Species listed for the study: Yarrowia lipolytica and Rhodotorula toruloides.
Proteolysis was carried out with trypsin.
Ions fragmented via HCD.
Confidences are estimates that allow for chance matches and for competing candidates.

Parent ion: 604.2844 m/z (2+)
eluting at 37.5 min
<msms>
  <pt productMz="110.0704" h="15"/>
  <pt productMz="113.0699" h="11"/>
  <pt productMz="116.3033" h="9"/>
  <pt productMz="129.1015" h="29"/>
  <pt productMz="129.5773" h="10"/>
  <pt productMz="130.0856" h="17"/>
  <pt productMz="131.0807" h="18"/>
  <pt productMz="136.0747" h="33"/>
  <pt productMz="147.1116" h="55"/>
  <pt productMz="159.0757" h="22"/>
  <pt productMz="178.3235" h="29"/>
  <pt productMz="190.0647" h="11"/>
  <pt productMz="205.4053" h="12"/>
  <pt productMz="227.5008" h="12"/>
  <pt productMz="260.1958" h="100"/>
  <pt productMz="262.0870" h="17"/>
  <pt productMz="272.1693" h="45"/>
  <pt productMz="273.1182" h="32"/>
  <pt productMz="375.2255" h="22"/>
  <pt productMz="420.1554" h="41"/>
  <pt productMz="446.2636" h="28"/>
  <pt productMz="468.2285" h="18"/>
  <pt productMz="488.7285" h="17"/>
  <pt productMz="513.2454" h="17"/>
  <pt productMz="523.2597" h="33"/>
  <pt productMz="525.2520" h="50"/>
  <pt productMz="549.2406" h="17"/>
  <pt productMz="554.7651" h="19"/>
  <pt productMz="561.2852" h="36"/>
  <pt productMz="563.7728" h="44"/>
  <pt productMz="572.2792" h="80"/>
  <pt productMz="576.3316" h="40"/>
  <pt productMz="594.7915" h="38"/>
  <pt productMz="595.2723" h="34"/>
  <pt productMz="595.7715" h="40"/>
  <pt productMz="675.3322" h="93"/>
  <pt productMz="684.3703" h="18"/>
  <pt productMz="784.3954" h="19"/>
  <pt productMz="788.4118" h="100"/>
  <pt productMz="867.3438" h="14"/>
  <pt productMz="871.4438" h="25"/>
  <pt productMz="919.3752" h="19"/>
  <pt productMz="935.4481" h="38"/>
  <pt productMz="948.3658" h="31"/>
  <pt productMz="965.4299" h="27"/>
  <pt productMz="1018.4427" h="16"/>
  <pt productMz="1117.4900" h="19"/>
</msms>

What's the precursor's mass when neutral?
It comes to 1206.554 Da, via (m/z − 1.00728) × 2.

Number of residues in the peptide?
Residue count: 11.

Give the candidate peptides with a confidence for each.
TGNM[Oxidation]LNDADIK
Reliability: 0.99

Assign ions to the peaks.
129.1015	y1-H2O
130.0856	y1-NH3
131.0807	a2
147.1116	y1
159.0757	b2
260.1958	y2
262.0870	internal NM[Oxidation]
273.1182	b3
375.2255	y3
420.1554	b4
446.2636	y4
468.2285	y8²⁺
525.2520	y9²⁺
561.2852	y5
595.2723	p-H2O²⁺
595.7715	p-NH3²⁺
675.3322	y6
788.4118	y7
871.4438	y8-CH4SO
935.4481	y8
948.3658	b9

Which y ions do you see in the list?
y1, y2, y3, y4, y5, y6, y7, y8 and y9.

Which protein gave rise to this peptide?
Pyruvate kinase (Rt10032_c21g6476, A0A511KQ11, Rhodotorula toruloides), residues 147 to 157 (other genes whose proteins hold it: 2).

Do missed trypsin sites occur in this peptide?
No missed cleavages.